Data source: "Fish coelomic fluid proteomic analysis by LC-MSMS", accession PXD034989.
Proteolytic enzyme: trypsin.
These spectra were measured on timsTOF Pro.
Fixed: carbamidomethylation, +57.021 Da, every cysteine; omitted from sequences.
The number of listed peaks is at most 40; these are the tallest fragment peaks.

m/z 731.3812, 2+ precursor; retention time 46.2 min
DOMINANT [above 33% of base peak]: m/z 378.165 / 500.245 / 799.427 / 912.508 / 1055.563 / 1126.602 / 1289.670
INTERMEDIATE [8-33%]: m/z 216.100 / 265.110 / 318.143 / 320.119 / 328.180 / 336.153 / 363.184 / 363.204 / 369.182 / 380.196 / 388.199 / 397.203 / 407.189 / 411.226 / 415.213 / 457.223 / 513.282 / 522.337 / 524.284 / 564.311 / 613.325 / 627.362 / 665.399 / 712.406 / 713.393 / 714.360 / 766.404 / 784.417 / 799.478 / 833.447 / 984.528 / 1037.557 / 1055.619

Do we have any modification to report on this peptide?
No, nothing to report.

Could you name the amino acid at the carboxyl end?
Lysine, symbol K.

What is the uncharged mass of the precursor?
Applying (m/z − 1.00728) × 2 yields 1460.748 Da.

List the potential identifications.
ATFTELSVLHSEK (99%)

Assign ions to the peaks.
363.184: y3 | 378.165: int. FTE | 500.245: y4 | 613.325: y5 | 712.406: y6 | 799.427: y7 | 912.508: y8 | 1289.670: y11